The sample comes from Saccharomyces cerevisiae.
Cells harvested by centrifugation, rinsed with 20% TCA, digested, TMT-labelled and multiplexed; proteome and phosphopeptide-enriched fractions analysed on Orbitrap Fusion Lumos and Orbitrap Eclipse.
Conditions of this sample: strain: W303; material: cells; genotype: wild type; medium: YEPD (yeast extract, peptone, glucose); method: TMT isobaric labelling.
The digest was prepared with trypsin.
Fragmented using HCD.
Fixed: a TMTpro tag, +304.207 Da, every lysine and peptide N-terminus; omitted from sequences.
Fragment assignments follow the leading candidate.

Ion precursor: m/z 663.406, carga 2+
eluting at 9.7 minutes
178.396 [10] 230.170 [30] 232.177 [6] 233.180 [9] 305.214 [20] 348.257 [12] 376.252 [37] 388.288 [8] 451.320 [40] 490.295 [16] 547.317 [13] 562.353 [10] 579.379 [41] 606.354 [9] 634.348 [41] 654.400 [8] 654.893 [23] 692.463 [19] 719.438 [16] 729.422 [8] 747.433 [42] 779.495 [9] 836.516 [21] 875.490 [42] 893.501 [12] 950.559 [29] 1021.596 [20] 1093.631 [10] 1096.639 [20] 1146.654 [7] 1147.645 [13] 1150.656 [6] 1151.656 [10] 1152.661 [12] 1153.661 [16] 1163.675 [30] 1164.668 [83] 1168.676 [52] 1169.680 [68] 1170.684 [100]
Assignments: 451.320 (y1 +K); 579.379 (y2 +Q); 692.463 (y3 +I); 779.495 (y4 +S); 836.516 (y5 +G); 950.559 (y6 +N); 376.252 (b1 +A); 490.295 (b2 +N); 547.317 (b3 +G); 634.348 (b4 +S); 747.433 (b5 +I); 875.490 (b6 +Q); 562.353 (y2-NH3); 729.422 (b5-H2O); 348.257 (a1); 606.354 (a4); 719.438 (a5); 654.400 (parent-H2O++); 654.893 (parent-NH3++); 305.214 (whole tag)
Peptide: ANGSIQK
Chance of being right: 0.99
Other candidates: -
Formula: C45[13C]14H102N12[15N]4O17 | Share of listed intensity explained: 47% | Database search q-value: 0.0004 | Measured neutral mass: 1324.797 Da | Order taken from the database: none